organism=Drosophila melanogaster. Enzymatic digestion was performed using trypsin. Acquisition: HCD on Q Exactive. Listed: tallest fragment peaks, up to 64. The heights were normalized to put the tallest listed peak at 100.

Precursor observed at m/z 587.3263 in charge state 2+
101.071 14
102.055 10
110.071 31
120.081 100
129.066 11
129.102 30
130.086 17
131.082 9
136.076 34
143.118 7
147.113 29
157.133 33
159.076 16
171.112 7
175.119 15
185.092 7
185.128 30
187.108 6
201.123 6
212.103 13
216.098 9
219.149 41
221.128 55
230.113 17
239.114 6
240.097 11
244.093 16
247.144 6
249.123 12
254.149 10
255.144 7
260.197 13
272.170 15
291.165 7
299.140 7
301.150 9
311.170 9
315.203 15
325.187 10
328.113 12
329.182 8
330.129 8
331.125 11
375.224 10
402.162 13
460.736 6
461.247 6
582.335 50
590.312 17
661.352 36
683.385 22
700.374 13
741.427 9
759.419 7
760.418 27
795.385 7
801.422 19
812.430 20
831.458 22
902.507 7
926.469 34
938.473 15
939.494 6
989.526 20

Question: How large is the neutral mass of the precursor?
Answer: 1172.638 Da, where the mass equals 2 times (m/z − 1.00728).

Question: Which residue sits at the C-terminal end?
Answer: Residue: lysine (K).

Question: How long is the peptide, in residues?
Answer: The peptide is 12 residues long.

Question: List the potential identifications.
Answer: LASAAVASQDIK - 99%

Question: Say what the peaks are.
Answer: {"y(1)": 147.113, "y(2)": 260.197, "y(3)": 375.224, "y(5)": 590.312, "y(6)": 661.352, "y(7)": 760.418, "y(8)": 831.458, "y(10)": 989.526, "b(2)": 185.128, "y(1)-H2O": 129.102, "y(1)-NH3": 130.086, "b(3)-H2O": 254.149, "b(4)-H2O": 325.187, "a(2)": 157.133, "internal ASA-H2O": 212.103, "internal ASA": 230.113, "internal ASAA": 301.150, "internal SAAV": 329.182, "internal SQD": 331.125, "internal ASQD": 402.162, "Imm-Q": 101.071}